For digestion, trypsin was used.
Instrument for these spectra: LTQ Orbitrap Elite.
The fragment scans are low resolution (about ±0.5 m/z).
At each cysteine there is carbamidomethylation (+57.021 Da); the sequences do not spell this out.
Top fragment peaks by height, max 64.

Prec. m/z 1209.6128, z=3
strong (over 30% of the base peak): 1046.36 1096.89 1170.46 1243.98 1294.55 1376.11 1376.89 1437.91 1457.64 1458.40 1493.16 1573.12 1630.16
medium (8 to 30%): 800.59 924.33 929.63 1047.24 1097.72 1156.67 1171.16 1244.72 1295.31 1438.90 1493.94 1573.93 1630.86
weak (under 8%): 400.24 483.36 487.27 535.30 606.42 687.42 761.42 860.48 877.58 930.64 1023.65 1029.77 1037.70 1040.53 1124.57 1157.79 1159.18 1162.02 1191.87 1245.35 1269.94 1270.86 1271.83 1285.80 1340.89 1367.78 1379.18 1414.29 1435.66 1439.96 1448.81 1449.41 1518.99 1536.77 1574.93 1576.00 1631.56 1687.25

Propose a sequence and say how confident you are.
{"VGVLNCAYYTFFTPFSGQHPALGAVELSLSPQR": "confident, 99%"}

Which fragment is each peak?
{"400.24": "y3", "483.36": "b5", "487.27": "y4", "687.42": "y6", "800.59": "y7", "860.48": "b8-NH3", "877.58": "b8", "924.33": "y18^2", "929.63": "y8", "930.64": "y8+i", "1023.65": "b9-NH3", "1040.53": "b9", "1046.36": "y20^2", "1096.89": "y21^2", "1156.67": "y11", "1157.79": "y11+i", "1170.46": "y22^2", "1243.98": "y23^2", "1269.94": "y12", "1270.86": "y12+i", "1294.55": "y24^2", "1376.11": "y25^2", "1414.29": "b26^2", "1435.66": "b12", "1437.91": "y14", "1438.90": "y14+i", "1457.64": "y26^2", "1493.16": "y27^2", "1536.77": "b13", "1573.12": "y28^2", "1630.16": "y29^2"}

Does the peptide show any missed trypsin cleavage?
Zero.